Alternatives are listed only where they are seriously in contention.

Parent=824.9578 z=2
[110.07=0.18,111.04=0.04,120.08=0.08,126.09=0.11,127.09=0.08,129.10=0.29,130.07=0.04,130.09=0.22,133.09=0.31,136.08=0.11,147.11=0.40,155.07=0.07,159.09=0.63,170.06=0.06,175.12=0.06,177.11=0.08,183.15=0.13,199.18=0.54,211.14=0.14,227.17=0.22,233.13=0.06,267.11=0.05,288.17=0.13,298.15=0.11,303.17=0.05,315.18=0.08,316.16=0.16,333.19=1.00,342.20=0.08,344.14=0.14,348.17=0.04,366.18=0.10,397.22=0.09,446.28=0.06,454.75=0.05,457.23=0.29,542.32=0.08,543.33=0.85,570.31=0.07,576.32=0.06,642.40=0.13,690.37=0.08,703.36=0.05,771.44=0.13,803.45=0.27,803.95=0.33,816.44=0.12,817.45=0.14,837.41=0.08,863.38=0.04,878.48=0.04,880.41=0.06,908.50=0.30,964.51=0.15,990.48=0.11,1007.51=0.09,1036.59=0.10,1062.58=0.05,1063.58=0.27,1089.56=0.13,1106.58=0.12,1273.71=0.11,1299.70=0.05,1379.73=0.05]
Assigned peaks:
* 110.07 = immonium H
* 129.10 = y1-18
* 130.09 = y1-17
* 147.11 = y1
* 159.09 = immonium W
* 183.15 = internal PI-28
* 199.18 = a2
* 211.14 = internal PI
* 227.17 = b2
* 267.11 = internal HE
* 315.18 = y2-18
* 316.16 = y2-17
* 333.19 = y2
* 342.20 = b3
* 344.14 = internal IDD
* 348.17 = internal HEV-18
* 366.18 = internal HEV
* 397.22 = internal PIW
* 446.28 = y3
* 454.75 = y7^2+
* 457.23 = b4
* 542.32 = a5
* 543.33 = y4
* 570.31 = b5
* 642.40 = y5
* 703.36 = y11-17^2+
* 771.44 = y6
* 816.44 = precursor-17^2+
* 878.48 = b7
* 908.50 = y7
* 990.48 = b8-17
* 1007.51 = b8
* 1062.58 = y8-17
* 1089.56 = b9-17
* 1106.58 = b9
* 1299.70 = b11-17
Top candidate: LIDDLK[+43.0058]HEVPIWK
Conf.: 0.90
Formula: C77H121N19O21 | Monoisotopic mass: 1647.8984 Da | Share of listed intensity explained: 70% | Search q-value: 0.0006 | Species: Streptomyces coelicolor

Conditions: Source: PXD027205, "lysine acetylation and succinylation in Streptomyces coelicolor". Organism(s): Streptomyces coelicolor. Mycelium from TSB with 50 mM glucose was lysed in urea buffer with deacetylase inhibitors, TCA-precipitated and trypsin-digested. Acetyl- or succinyl-lysine peptides were enriched with antibody beads and run by nanoLC-MS/MS, data-dependent top 20, on a Q Exactive Orbitrap. Digestion of the proteins employed trypsin. The peptide ions were fragmented by HCD; the mass spectrometer was Q Exactive HF-X.